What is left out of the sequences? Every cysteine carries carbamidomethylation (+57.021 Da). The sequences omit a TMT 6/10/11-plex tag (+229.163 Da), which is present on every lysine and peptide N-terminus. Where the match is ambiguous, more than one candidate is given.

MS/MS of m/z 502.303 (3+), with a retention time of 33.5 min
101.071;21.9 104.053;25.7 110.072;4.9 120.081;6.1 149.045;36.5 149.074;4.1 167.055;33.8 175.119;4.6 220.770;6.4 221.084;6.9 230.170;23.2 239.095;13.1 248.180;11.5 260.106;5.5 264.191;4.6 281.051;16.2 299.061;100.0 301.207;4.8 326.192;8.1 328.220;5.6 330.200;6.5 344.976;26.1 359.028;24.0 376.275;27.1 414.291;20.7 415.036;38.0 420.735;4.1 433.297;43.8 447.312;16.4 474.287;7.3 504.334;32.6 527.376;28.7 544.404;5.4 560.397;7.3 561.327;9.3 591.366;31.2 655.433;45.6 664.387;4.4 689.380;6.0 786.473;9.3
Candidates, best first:
  AILQMQSAGK, probability 0.99
Modifications: only the fixed ones | Calculated monoisotopic mass: 1503.8849 Da | Matched intensity: 43% | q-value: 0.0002 | Source protein: ATP-dependent Clp protease ATP-binding subunit ClpA (clpA, A0A6P1ZJ79) | Protein positions: 89-98 | Organism: Oceanidesulfovibrio marinus
Annotated peaks: 101.071 -> imm. Q, 104.053 -> imm. M, 230.170 -> cleaved tag, 301.207 -> b1, 376.275 -> y1, 414.291 -> b2, 433.297 -> y2, 504.334 -> y3, 527.376 -> b3, 591.366 -> y4, 655.433 -> b4, 786.473 -> b5

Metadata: The sample comes from Oceanidesulfovibrio marinus. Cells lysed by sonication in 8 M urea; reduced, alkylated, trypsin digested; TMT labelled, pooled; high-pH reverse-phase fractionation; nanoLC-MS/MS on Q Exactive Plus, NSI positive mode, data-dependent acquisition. Sample conditions: run type: fraction series; strain: CS1; material: cells. Digestion enzyme: trypsin. Spectra were recorded on Q Exactive Plus using HCD fragmentation.